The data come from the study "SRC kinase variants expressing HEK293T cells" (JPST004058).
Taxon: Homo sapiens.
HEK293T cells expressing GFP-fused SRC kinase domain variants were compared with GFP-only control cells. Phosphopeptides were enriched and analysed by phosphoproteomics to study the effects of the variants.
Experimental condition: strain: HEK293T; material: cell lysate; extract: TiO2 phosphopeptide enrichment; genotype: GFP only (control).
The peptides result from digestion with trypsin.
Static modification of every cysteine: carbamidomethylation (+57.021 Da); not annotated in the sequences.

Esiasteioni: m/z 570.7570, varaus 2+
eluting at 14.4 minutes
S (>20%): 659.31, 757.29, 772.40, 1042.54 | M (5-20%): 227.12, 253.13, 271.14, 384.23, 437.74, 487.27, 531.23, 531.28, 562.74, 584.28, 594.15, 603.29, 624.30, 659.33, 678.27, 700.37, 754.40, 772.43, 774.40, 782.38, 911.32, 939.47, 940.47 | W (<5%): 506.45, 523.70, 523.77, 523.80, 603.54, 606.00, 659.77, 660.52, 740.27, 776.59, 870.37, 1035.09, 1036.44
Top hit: NGVLGDS[+79.9663]RDK (about even)
Annotated peaks:
m/z 757.29: y6+
m/z 870.37: y7+
m/z 271.14: b3+
m/z 384.23: b4+
m/z 659.31: y6-H3PO4+
m/z 740.27: y6-NH3+
m/z 772.40: y7-H3PO4+
m/z 253.13: b3-H2O+